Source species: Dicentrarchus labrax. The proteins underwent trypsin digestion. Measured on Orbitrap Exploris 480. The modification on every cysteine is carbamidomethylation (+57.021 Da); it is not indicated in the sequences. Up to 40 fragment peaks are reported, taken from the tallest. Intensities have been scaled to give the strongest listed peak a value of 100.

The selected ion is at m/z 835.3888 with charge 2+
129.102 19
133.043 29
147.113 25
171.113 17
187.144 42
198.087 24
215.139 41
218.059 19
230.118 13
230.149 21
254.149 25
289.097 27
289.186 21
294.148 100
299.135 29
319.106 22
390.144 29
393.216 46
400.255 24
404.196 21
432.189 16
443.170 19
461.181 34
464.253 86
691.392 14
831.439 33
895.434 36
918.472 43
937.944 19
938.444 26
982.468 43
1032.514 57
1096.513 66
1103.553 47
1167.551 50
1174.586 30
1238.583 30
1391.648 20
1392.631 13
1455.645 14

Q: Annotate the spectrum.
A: [(147.11, "y1 +K"), (294.15, "y2 +M(ox)"), (393.22, "y3 +V"), (464.25, "y4 +A"), (895.43, "y8"), (982.47, "y9 +S"), (1096.51, "y10 +N"), (1167.55, "y11 +A"), (1238.58, "y12 +A"), (1455.65, "y14 +GC"), (215.14, "b2 +IT"), (432.19, "b4 +GC"), (129.10, "y1-H2O"), (230.15, "y2-CH4SO"), (400.26, "y4-CH4SO"), (831.44, "y8-CH4SO"), (918.47, "y9-CH4SO"), (1032.51, "y10-CH4SO"), (1103.55, "y11-CH4SO"), (1174.59, "y12-CH4SO"), (1391.65, "y14-CH4SO"), (254.15, "b3-H2O"), (187.14, "a2"), (404.20, "a4"), (171.11, "internal-AV"), (218.06, "internal-GC"), (289.10, "internal-GCA"), (319.11, "internal-TGC"), (390.14, "internal-TGCA"), (133.04, "imm(C(cam))")]

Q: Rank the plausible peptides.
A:
1) ITGCAANSGM(ox)NIAVM(ox)K 0.99

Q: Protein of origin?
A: C1q domain-containing protein (LOC127368403, A0A8C4E9R9), residues 108 to 123.